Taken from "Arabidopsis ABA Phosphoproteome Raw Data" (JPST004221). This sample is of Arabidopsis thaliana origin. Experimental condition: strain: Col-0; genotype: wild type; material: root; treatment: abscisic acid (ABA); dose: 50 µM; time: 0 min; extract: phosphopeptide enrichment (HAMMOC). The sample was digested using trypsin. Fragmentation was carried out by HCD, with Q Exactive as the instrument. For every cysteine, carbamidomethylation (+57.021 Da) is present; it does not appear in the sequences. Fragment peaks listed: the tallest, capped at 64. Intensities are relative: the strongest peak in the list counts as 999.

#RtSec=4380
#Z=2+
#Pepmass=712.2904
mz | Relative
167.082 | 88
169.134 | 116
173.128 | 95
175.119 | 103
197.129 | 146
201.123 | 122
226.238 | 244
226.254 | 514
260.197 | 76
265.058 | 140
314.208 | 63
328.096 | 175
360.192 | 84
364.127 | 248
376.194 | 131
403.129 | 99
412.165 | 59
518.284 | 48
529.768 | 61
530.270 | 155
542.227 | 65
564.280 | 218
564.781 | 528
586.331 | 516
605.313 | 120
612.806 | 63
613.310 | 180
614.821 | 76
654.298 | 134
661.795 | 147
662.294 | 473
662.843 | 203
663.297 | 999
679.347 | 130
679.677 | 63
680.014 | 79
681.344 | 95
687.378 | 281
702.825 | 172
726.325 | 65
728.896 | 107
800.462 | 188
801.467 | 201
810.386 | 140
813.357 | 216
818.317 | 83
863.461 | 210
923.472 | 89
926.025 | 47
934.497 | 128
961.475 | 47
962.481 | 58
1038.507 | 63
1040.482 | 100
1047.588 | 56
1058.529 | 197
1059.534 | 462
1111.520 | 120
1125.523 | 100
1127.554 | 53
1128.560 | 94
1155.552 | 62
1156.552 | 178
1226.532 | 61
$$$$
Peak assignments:
260.20,y2
403.13,b4-H3PO4
518.28,y4
663.30,prec-H3PO4++
681.34,y5
810.39,y6
923.47,y7
1038.51,y8
1125.52,y9
Interpretation: S[+79.9663]MSDLEYEELK (prob. 95%)
Modified residues: phosphorylation on S1 | Chemical formula: C57H91N12O26PS | Precursor mass error: +2.6 ppm | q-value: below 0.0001